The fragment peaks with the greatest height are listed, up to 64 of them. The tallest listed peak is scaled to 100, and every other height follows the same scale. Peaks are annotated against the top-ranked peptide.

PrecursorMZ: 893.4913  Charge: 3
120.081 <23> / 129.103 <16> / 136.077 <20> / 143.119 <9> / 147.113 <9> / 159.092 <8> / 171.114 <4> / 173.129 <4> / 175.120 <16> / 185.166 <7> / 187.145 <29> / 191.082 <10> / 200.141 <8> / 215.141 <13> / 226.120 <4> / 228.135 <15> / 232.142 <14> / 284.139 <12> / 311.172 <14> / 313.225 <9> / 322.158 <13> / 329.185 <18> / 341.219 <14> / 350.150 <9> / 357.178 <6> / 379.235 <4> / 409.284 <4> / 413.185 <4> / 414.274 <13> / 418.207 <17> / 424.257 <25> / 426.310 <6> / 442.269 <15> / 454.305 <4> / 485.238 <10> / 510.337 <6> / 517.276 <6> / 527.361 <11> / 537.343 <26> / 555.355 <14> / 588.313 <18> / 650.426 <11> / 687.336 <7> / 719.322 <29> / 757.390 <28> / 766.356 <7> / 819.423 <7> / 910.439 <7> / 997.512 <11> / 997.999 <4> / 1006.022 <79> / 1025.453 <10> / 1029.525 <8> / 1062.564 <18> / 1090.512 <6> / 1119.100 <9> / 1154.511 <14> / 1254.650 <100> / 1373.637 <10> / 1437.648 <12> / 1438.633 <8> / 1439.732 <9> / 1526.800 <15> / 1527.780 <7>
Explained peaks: {"y13": 1254.65, "y20²⁺": 1006.02, "a2": 187.15, "b6-H2O": 537.34, "b5-H2O": 424.26, "b4": 329.19, "y6": 588.31, "y21²⁺": 1062.56, "y4": 418.21, "y1": 175.12, "y15": 1526.80, "int. LGG": 228.14, "b5": 442.27, "int. LGGI": 341.22, "b4-H2O": 311.17, "y2": 232.14, "b6": 555.36, "a5": 414.27, "b2": 215.14, "y20-NH3²⁺": 997.51, "a6": 527.36, "b7-H2O": 650.43, "int. PSTAQ": 485.24, "int. LG-CO": 143.12, "y22²⁺": 1119.10, "y16-NH3²⁺": 819.42, "int. PSTA": 357.18, "y5": 517.28, "int. PQ": 226.12, "int. LG": 171.11}
Peptide: TLGGILLPSTAQSK(cam)PQGGEVVAVGEGR
Est. probability: 70%
Other candidates: none of these 30%
Observed mass: 2677.452 Da

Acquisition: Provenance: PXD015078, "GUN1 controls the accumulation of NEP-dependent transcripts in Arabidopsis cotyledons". The specimen is from Arabidopsis thaliana. Experimental condition: strain: Col-0; genotype: wild type; material: seedlings (cotyledons); treatment: none (no lincomycin); time: 6 days after sowing; extract: soluble protein fraction. Proteolysis: trypsin. Source instrument: Q Exactive.